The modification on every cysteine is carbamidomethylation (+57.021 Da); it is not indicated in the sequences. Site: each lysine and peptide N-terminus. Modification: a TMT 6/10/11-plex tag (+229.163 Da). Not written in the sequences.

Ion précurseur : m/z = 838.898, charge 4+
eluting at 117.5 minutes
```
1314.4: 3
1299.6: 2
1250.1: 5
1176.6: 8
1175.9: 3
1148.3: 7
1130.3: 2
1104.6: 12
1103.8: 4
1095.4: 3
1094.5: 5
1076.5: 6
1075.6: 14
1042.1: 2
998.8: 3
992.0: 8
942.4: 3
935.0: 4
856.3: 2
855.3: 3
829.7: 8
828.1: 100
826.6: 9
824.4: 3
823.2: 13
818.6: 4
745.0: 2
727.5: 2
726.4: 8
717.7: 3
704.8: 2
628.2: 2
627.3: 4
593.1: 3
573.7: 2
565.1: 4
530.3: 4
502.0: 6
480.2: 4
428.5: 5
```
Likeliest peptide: LHFVEM[Oxidation]GSGPALCLCHGFPESWFSWR (fairly high, 90%)
PTMs: oxidation on M6
Formula: C151[13C]4H219N38[15N]O39S3
Calculated mass: 3351.5619 Da
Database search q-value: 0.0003
Protein match: Bifunctional epoxide hydrolase 2 (Ephx2, P34914)
Organism: Mus musculus
Peak assignments: 1075.6: y17 2+, 823.2: b13 2+, 726.4: b4, 1094.5: y8, 627.3: b3, 935.0: y14 2+, 480.2: b2, 530.3: b7 2+, 1095.4: y8 13C, 1175.9: y20 2+, 573.7: b8 2+, 727.5: b4 13C, 628.2: b3 13C

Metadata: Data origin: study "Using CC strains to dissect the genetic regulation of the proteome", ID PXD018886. The material is from Mus musculus. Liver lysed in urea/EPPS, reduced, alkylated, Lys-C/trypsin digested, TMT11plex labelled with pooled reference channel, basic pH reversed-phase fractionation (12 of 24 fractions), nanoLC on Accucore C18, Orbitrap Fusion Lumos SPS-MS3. Recorded for this sample: material: liver; strain: Collaborative Cross inbred strains (mixed); mixed: 10 Collaborative Cross mice of both sexes plus pooled reference channel. Digestion was done with trypsin. Setup: Orbitrap Fusion Lumos, CID. Fragment masses are of low resolution, good to about 0.5 m/z.